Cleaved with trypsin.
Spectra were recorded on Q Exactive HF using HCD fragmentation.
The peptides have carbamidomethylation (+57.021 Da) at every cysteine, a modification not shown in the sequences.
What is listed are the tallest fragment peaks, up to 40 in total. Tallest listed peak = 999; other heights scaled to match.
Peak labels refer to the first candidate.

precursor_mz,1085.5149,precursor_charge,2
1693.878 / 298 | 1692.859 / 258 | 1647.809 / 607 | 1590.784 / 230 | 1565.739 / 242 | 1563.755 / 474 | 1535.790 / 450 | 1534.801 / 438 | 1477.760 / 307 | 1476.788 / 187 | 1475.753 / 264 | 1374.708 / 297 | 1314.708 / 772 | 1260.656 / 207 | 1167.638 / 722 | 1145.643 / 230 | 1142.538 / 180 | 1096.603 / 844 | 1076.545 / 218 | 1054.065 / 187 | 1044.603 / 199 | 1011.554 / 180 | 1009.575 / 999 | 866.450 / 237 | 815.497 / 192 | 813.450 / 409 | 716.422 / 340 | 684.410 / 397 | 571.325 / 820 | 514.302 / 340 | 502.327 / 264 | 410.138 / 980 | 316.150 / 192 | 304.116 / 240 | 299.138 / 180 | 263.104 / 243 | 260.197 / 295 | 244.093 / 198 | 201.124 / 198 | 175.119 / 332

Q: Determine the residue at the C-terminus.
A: Lysine (K).

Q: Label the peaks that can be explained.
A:
260.197	y2
263.104	b2
410.138	b3
502.327	y4
716.422	y6
815.497	y7
1044.603	y9
1145.643	y10
1260.656	y11
1374.708	y12
1475.753	y13
1590.784	y14
1647.809	y15

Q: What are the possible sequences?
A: FDM[+15.9949]IGDTNDTTQVDVLEIK
Match probability: 0.99
Other contenders: none